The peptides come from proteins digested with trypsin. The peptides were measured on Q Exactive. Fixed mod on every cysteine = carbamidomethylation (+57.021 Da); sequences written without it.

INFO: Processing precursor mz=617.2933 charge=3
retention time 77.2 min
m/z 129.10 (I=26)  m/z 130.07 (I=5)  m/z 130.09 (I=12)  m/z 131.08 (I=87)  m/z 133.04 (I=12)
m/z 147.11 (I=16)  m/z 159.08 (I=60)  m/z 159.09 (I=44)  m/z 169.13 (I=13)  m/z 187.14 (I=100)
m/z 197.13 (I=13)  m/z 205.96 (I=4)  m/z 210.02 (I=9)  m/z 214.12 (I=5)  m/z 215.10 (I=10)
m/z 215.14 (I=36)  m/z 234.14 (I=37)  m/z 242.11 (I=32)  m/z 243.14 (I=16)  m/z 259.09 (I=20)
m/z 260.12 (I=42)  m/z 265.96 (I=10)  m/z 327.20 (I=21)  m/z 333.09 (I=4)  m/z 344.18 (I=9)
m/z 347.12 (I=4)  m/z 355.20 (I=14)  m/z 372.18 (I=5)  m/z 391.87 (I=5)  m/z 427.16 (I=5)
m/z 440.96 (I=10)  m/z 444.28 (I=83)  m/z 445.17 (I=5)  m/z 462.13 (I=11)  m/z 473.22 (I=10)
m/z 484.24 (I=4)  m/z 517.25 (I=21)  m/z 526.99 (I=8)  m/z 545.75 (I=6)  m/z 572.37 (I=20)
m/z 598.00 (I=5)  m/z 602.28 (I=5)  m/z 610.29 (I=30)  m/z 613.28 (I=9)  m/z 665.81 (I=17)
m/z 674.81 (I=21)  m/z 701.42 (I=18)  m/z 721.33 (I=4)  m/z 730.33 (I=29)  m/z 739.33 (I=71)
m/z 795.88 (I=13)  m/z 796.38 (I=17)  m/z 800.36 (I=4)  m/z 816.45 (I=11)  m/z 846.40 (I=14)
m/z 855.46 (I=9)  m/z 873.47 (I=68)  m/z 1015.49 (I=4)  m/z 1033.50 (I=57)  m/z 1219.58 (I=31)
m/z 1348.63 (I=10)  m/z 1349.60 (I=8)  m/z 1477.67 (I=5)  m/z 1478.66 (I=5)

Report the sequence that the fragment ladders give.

Neutral mass 1848.858 Da (precursor m/z 617.2933, 3+).

y ladder, starting at 19.018 for water plus a proton, read from the C-terminus:
y1 147.11: +128.09 = K
y2 234.14: +87.03 = S
y4 444.28: +210.14 = a gap that may be L/I + P (this step gives no order)
y5 572.37: +128.09 = K
y6 701.42: +129.05 = E
y7 816.45: +115.03 = D
y8 873.47: +57.02 = G
y9 1033.50: +160.03 = C(+57.02)
y10 1219.58: +186.08 = W
y11 1348.63: +129.05 = E
y12 1477.67: +129.04 = E
Last y ion to whole peptide (MH+): 372.20 = a gap of unknown composition

b series, N-terminal end first, starting from the mass of a proton (1.007):
b2 159.08: +158.07 = a gap that may be A + S, or G + T (this step gives no order)
b3 260.12: +101.04 = T

b 260.12 plus y 1477.67 differs from the neutral mass plus two protons by 113.08 = L/I

Result: (158.07 Da)TLEEWCGDEK(210.14 Da)SK, incomplete where a mass is shown. L = Leu or Ile.

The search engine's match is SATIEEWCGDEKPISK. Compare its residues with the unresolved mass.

158.07 = SA (calculated 158.069)
210.14 = PI (calculated 210.137)
The whole peptide comes to 1848.856 Da, against 1848.858 measured.

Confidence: 99%
Fragment ions: 129.10 y1-H2O; 130.09 y1-NH3; 131.08 a2; 133.04 immonium C(cam); 147.11 y1; 159.08 b2; 159.09 immonium W; 187.14 internal-TI-CO; 197.13 internal-TI-H2O; 215.14 internal-TI; 234.14 y2; 242.11 b3-H2O; 243.14 internal-IE; 259.09 internal-EE; 260.12 b3; 333.09 internal-CGD; 344.18 internal-TIE; 347.12 internal-WC; 355.20 b4-H2O; 372.18 internal-IEE; 427.16 internal-EEW-H2O; 444.28 y4; 445.17 internal-EEW; 462.13 internal-CGDE; 473.22 internal-TIEE; 484.24 b5-H2O; 517.25 y9++; 572.37 y5; 610.29 y10++; 613.28 b6-H2O; 665.81 y11-H2O++; 674.81 y11++; 701.42 y6; 730.33 y12-H2O++; 739.33 y12++; 795.88 y13++; 796.38 y13++ iso1; 800.36 b14-NH3++; 816.45 y7; 846.40 y14++; 855.46 y8-H2O; 873.47 y8; 1015.49 y9-H2O; 1033.50 y9; 1219.58 y10; 1348.63 y11; 1477.67 y12; 1478.66 y12 iso1